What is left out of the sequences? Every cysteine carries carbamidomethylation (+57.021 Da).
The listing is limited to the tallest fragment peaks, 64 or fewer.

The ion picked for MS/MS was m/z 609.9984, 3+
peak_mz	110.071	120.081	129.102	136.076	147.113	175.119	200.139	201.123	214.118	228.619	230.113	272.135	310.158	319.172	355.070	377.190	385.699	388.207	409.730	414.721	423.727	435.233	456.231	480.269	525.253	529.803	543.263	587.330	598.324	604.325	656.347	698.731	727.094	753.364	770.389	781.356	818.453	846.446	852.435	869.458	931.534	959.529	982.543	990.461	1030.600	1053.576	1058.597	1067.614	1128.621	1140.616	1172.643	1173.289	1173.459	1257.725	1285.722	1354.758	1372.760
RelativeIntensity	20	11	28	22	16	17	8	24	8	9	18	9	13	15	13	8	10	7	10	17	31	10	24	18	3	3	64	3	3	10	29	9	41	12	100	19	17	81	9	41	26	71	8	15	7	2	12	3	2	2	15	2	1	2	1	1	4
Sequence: GYRLPTSALVNLSHGSR, 99%
PTMs: none
Calculated mass: 1826.9751 Da
Precursor mass error: -1.0 ppm
Matched intensity: 78%
Bond coverage: 12 of 16
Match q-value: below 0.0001
Measured neutral mass: 1826.973 Da
Order not shown by the fragments: G1-R3, L4-P5, G15-S16
Labelled peaks:
770.39 y7
846.45 b8
959.53 b9
543.26 y5
869.46 y8
423.73 b8(2+)
656.35 y6
931.53 a9
201.12 LS internal
456.23 y4
136.08 immonium Y
110.07 immonium H
480.27 b9(2+)
175.12 y1
414.72 b8-H2O(2+)
818.45 a8
319.17 y3
1172.64 b11
753.36 y7-NH3
1058.60 b10
604.33 prec-NH3(3+)
385.70 y7(2+)
435.23 y8(2+)
228.62 y4(2+)
852.44 y8-NH3
272.14 y5(2+)
982.54 y9
377.19 b3
214.12 VN internal
388.21 b7(2+)
1030.60 a10
1372.76 b13
529.80 b10(2+)
587.33 b5
525.25 y5-H2O
1140.62 y11
1053.58 y10
1257.73 a12
1354.76 b13-H2O
1285.72 b12

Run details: The biological material was derived from Homo sapiens. The proteins had been digested by trypsin. Ions fragmented via HCD.